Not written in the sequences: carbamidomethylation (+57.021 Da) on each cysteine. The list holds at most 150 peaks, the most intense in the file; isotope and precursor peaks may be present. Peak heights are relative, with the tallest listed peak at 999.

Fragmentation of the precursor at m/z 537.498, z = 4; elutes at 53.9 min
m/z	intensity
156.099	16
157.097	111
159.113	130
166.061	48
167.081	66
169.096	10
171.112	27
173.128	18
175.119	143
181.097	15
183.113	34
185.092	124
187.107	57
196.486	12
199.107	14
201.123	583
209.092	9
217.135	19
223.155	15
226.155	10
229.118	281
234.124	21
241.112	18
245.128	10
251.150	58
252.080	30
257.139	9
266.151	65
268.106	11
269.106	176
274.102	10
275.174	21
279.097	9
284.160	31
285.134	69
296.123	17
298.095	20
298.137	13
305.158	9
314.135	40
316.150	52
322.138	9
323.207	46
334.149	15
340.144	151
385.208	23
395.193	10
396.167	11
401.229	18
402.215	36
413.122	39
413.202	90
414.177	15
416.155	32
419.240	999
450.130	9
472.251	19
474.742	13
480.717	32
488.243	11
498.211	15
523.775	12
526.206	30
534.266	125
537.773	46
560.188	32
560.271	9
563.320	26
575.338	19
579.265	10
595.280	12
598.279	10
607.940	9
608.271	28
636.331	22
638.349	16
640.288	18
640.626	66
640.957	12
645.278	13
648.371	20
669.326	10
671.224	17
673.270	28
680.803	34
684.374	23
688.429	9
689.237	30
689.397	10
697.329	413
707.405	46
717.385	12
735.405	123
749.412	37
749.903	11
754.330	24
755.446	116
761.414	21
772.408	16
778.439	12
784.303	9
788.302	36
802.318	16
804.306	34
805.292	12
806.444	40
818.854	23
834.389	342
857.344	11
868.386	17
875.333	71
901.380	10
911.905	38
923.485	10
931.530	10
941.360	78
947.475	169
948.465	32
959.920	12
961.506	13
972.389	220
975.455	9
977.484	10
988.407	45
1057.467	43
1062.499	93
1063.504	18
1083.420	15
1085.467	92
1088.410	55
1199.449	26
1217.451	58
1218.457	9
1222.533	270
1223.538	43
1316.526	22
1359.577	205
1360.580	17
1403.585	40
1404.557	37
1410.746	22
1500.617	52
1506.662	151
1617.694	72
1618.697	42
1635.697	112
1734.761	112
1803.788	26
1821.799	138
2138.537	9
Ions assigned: 157.10 -> PS-CO internal | 159.11 -> SV-CO internal | 167.08 -> PS-H2O internal | 169.10 -> SV-H2O internal | 175.12 -> y1 | 185.09 -> PS internal | 187.11 -> SV internal | 201.12 -> a2 | 217.14 -> PF-CO internal | 223.16 -> IH-CO internal | 229.12 -> b2 | 245.13 -> PF internal | 251.15 -> IH internal | 257.14 -> FH-CO internal | 266.15 -> PSV-H2O internal | 279.10 -> YD internal | 284.16 -> PSV internal | 285.13 -> FH internal | 296.12 -> EPS-H2O internal | 298.10 -> HC internal | 298.14 -> SVE-H2O internal | 305.16 -> y2-NH3 | 314.14 -> EPS internal | 316.15 -> SVE internal | 385.21 -> a4 | 395.19 -> b4-H2O | 396.17 -> EFH-H2O internal | 401.23 -> y3-H2O | 402.22 -> y3-NH3 | 413.12 -> HCD internal | 413.20 -> b4 | 414.18 -> EFH internal | 416.16 -> HYD internal | 419.24 -> y3 | 526.21 -> HCDI internal | 534.27 -> y4 | 560.19 -> FHCD internal | 560.27 -> PSVEF internal | 607.94 -> y14³⁺ | 640.29 -> y15³⁺ | 697.33 -> y5 | 834.39 -> y6 | 947.48 -> y7 | 959.92 -> y15²⁺ | 1062.50 -> y8 | 1063.50 -> y8 13C | 1085.47 -> b9 | 1222.53 -> y9 | 1223.54 -> y9 13C | 1359.58 -> y10 | 1360.58 -> y10 13C | 1506.66 -> y11 | 1617.69 -> y12-H2O | 1618.70 -> y12-H2O 13C | 1635.70 -> y12 | 1734.76 -> y13 | 1803.79 -> y14-H2O | 1821.80 -> y14
Ranking:
1) VEPSVEFHCDIHYDPFR 99%
Elemental formula: C97H135N25O29S
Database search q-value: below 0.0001
Protein: Glycolipid 2-alpha-mannosyltransferase (SMACR_04663, A0A8S8ZQE2)

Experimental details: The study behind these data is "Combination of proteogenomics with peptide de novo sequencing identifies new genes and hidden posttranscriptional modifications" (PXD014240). The sample analysed here came from Sordaria macrospora. Recorded for this sample: strain: R19027 (wild type); genotype: wild type; genome: PRJNA391581; material: mycelium; time: 7 days; medium: BMM liquid medium; method: trypsin digestion, pH 8. Proteolysis: trypsin.